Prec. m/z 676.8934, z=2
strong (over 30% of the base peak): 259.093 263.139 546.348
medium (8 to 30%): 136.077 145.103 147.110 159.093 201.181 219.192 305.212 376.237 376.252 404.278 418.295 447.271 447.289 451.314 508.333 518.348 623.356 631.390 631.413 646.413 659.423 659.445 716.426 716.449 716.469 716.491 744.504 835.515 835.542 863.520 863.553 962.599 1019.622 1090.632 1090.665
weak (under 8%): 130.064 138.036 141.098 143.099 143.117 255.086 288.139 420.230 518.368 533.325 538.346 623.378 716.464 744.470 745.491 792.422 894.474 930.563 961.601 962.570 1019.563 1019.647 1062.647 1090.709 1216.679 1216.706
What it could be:
1) [iTRAQ8plex]-AAVLGFVGAPF (very strong)
Modifications: an iTRAQ 8-plex tag on the N-terminus
Chemical formula: C59[13C]7H101N14[15N]O15
Bond coverage: 9 of 10
Measured neutral mass: 1351.772 Da
Stretches of unproven order: P10-F11
Peak assignments: y2 = 263.14 | whole tag = 305.21 | b1 = 376.25 | b2 = 447.29 | a3 = 518.37 | b3 = 546.35 | b4 = 659.45 | b5 = 716.46 | a6 = 835.54 | b6 = 863.52 | b7 = 962.60 | b8 = 1019.62 | b9 = 1090.67

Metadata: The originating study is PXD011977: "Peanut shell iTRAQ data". Species sampled: Arachis hypogaea. The sample: run type: fraction series; material: shell; extract: high-pH reversed-phase peptide fraction; itraq channels: mixed treatment conditions. Proteins were cut into peptides with trypsin. Source instrument: TripleTOF 5600.